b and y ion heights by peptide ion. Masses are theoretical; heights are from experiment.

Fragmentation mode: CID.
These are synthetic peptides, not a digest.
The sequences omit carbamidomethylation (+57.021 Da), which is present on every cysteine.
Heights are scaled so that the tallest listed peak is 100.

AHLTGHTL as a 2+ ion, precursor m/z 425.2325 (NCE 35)
132.102:1.0 = y1
209.103:100.0 = b2
233.150:20.0 = y2
309.161:15.0 = b6++
322.187:45.0 = b3
359.685:96.0 = b7++
370.208:3.0 = y3
389.714:29.0 = y7++
480.257:2.0 = b5
528.278:41.0 = y5
617.315:26.0 = b6
641.362:93.0 = y6
718.363:2.0 = b7

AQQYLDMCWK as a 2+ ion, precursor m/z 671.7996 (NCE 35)
200.103:16.0 = b2
328.162:24.0 = b3
333.192:18.0 = y2
370.149:2.0 = y5++
426.691:6.0 = y6++
491.225:37.0 = b4
493.223:50.0 = y3
508.222:6.0 = y7++
572.252:66.0 = y8++
604.309:41.0 = b5
624.263:45.0 = y4
636.281:25.0 = y9++
719.336:27.0 = b6
739.290:98.0 = y5
850.376:21.0 = b7
852.374:78.0 = y6
1010.407:14.0 = b8
1015.438:97.0 = y7
1143.496:100.0 = y8
1196.486:19.0 = b9

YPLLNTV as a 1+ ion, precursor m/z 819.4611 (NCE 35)
261.123:10.0 = b2
333.177:2.0 = y3
374.207:49.0 = b3
446.261:11.0 = y4
487.292:71.0 = b4
559.345:7.0 = y5
601.334:88.0 = b5
656.398:36.0 = y6
702.382:100.0 = b6

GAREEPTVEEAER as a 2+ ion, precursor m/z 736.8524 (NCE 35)
285.167:8.0 = b3
304.162:3.0 = y2
375.199:27.0 = y3
414.210:13.0 = b4
417.204:2.0 = y7++
420.714:4.0 = b8++
465.730:3.0 = y8++
485.235:1.0 = b9++
504.241:26.0 = y4
530.251:3.0 = y9++
543.252:44.0 = b5
549.757:4.0 = b10++
585.275:2.0 = b11++
633.284:7.0 = y5
640.305:2.0 = b6
672.823:14.0 = y11++
708.342:6.0 = y12++
732.352:2.0 = y6
833.400:11.0 = y7
840.421:13.0 = b8
930.453:100.0 = y8
969.464:24.0 = b9
1059.495:15.0 = y9
1098.506:40.0 = b10
1169.543:13.0 = b11
1188.538:18.0 = y10
1298.586:29.0 = b12

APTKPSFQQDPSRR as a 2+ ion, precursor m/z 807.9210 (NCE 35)
398.240:2.0 = b4
515.305:78.0 = y4
609.305:6.0 = y10++
630.332:2.0 = y5
673.352:6.0 = y11++
720.865:1.0 = b13++
723.876:19.0 = y12++
729.393:6.0 = b7
758.390:2.0 = y6
772.402:3.0 = y13++
857.452:2.0 = b8
985.510:3.0 = b9
1100.537:100.0 = b10
1217.602:7.0 = y10
1440.723:8.0 = b13

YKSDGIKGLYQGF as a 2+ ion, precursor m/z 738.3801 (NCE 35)
292.166:37.0 = b2
332.669:9.0 = b6++
351.166:10.0 = y3
379.198:6.0 = b3
463.261:4.0 = y8++
481.769:3.0 = b9++
491.771:4.0 = y9++
494.225:28.0 = b4
514.230:12.0 = y4
549.285:7.0 = y10++
551.246:6.0 = b5
563.301:7.0 = b10++
592.801:6.0 = y11++
627.314:55.0 = y5
655.841:93.0 = b12++
656.848:61.0 = y12++
664.330:71.0 = b6
684.335:22.0 = y6
792.425:35.0 = b7
812.430:48.0 = y7
849.446:10.0 = b8
925.514:9.0 = y8
962.531:51.0 = b9
982.536:45.0 = y9
1097.563:16.0 = y10
1125.594:42.0 = b10
1184.595:100.0 = y11
1253.652:5.0 = b11
1310.674:2.0 = b12

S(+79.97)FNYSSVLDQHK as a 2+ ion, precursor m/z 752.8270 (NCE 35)
284.172:7.0 = y2
315.074:14.0 = b2
412.230:31.0 = y3
413.725:8.0 = y7++
429.117:24.0 = b3
527.257:62.0 = y4
538.772:16.0 = y9++
592.180:35.0 = b4
595.794:68.0 = y10++
640.341:73.0 = y5
669.328:100.0 = y11++
679.212:6.0 = b5
679.774:9.0 = b11++
739.410:24.0 = y6
766.244:2.0 = b6
826.442:52.0 = y7
865.313:11.0 = b7
913.474:95.0 = y8
978.397:5.0 = b8
1076.537:62.0 = y9
1093.424:14.0 = b9
1190.580:9.0 = y10
1221.482:1.0 = b10
1358.541:13.0 = b11

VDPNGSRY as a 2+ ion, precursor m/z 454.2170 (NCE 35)
182.081:1.0 = y1
215.103:6.0 = b2
338.182:2.0 = y2
347.169:100.0 = y6++
363.680:1.0 = b7++
404.683:2.0 = y7++
482.236:1.0 = y4
596.279:1.0 = y5
693.331:14.0 = y6
726.353:1.0 = b7